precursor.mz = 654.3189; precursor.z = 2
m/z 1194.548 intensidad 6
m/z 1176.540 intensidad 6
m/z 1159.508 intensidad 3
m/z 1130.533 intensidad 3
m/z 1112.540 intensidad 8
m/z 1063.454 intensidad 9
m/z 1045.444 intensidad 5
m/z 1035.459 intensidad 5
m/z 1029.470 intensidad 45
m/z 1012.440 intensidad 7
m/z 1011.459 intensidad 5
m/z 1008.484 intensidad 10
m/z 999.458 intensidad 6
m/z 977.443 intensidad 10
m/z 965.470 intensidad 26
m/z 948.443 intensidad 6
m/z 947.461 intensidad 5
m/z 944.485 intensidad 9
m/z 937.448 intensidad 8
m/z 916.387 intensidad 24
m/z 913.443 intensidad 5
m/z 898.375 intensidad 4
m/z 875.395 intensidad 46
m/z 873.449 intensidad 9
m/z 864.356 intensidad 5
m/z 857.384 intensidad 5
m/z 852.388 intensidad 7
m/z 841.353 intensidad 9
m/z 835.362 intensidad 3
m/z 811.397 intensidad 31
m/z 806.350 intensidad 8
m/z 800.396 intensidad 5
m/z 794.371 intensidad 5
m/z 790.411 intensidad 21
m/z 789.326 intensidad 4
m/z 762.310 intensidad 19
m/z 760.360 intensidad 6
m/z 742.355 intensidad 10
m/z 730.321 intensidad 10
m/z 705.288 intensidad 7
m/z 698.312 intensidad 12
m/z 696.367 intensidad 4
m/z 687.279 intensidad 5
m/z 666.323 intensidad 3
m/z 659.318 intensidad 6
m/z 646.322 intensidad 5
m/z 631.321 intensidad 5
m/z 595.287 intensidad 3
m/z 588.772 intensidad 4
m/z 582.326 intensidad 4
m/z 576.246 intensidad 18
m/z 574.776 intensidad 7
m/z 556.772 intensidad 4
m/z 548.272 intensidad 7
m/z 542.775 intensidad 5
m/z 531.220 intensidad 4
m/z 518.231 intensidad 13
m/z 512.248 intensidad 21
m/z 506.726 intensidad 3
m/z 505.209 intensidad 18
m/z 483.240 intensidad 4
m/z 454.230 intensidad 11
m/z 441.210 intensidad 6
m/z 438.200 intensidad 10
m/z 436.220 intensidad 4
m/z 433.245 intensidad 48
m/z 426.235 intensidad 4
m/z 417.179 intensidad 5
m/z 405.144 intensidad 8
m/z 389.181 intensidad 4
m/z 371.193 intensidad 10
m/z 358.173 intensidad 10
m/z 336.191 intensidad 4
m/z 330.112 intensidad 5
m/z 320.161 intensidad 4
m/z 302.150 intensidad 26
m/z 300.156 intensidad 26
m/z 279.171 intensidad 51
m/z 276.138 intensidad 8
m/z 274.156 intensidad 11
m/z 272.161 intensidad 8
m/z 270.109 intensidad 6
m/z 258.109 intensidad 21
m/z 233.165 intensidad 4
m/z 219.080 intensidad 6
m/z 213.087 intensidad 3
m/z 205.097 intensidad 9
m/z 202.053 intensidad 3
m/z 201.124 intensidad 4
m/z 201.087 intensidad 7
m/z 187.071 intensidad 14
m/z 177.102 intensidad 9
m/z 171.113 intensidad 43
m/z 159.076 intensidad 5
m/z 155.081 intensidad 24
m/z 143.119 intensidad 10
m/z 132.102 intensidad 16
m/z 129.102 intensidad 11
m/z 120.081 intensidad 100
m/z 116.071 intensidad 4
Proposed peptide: LGEAM(ox)KNDPGFL
Certainty: firm
Other contenders: none close
Elemental formula: C57H90N14O19S | Error: +0.4 ppm | Matched intensity: 71% | Backbone bonds with an ion: 11 of 11 | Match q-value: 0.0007 | Protein match: Mitochondrial prohibitin complex protein 2 (phb-2, P50093) | Position in protein: 237-248 | Observed mass: 1306.623 Da | Residues whose order the peaks leave open: none
Peak annotations:
| m/z | ion |
|---|---|
| 120.081 | F immonium |
| 132.102 | y1+ |
| 143.119 | a2+ |
| 155.081 | internal-PG |
| 159.076 | internal-GE-CO |
| 171.113 | b2+ |
| 177.102 | internal-GF-CO |
| 187.071 | internal-GE |
| 201.087 | internal-EA |
| 205.097 | internal-GF |
| 213.087 | internal-DP |
| 219.080 | internal-AM(ox) |
| 258.109 | internal-GEA |
| 270.109 | internal-DPG |
| 272.161 | a3+ |
| 276.138 | internal-M(ox)K |
| 279.171 | y2+ |
| 300.156 | b3+ |
| 302.150 | internal-PGF |
| 336.191 | y3+ |
| 358.173 | internal-KND |
| 371.193 | b4+ |
| 405.144 | internal-GEAM(ox) |
| 417.179 | internal-DPGF |
| 433.245 | y4+ |
| 438.200 | b8++ |
| 454.230 | b5-CH4SO+ |
| 505.209 | internal-M(ox)KND |
| 506.726 | b10-NH3++ |
| 518.231 | b5+ |
| 548.272 | y5+ |
| 582.326 | b6-CH4SO+ |
| 588.772 | b11++ |
| 646.322 | b6+ |
| 696.367 | b7-CH4SO+ |
| 742.355 | b7-H2O+ |
| 760.360 | b7+ |
| 790.411 | y7+ |
| 811.397 | b8-CH4SO+ |
| 857.384 | b8-H2O+ |
| 873.449 | y8-CH4SO+ |
| 875.395 | b8+ |
| 937.448 | y8+ |
| 944.485 | y9-CH4SO+ |
| 965.470 | b10-CH4SO+ |
| 1008.484 | y9+ |
| 1011.459 | b10-H2O+ |
| 1012.440 | b10-NH3+ |
| 1029.470 | b10+ |
| 1112.540 | b11-CH4SO+ |
| 1159.508 | b11-NH3+ |
| 1176.540 | b11+ |
| 1194.548 | y11+ |

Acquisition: In terms of species, the sample is from Caenorhabditis elegans. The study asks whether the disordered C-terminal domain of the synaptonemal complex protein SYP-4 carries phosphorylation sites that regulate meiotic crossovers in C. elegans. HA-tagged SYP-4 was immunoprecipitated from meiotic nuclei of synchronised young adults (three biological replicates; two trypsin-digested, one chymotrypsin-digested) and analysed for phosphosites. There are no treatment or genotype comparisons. Proteolytic enzyme: chymotrypsin.